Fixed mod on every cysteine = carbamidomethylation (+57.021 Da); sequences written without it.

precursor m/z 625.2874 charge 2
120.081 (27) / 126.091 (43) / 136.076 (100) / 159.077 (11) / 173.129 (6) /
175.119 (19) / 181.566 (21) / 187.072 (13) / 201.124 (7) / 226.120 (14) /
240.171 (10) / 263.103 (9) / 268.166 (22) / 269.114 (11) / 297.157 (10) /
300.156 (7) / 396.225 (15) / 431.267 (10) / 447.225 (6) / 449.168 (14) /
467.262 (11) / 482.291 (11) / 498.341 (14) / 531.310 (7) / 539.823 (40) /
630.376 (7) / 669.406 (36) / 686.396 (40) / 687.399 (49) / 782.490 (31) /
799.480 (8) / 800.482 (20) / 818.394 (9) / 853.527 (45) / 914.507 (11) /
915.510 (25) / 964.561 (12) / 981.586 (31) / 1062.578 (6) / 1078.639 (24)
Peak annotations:
y2 +YS	269.114
b3 +LFK(ac)	431.267
b6 +EEE	818.394
imm. F	120.081
imm. K(ac)-NH3	126.091
imm. Y	136.076
Candidates: {"LFK(ac)EEEYYS": 0.90}
Mods: acetylation on K3; Formula: C59H80N10O20; Precursor mass error: +4.2 ppm; Explained intensity: 25%; Backbone bonds with an ion: 3 of 8; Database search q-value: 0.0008; Protein: tRNA threonylcarbamoyladenosine dehydratase 1 (TCD1, P38756); Residues: 421-429; Neutral mass: 1248.560 Da; Order not shown by the fragments: L1-K3, Y8-S9

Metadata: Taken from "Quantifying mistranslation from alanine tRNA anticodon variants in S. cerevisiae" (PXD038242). The sample under study is from Saccharomyces cerevisiae. Sample conditions: material: cells; medium: medium lacking leucine and uracil. Enzyme: trypsin. Fragment spectra were generated by HCD and measured on Orbitrap Eclipse.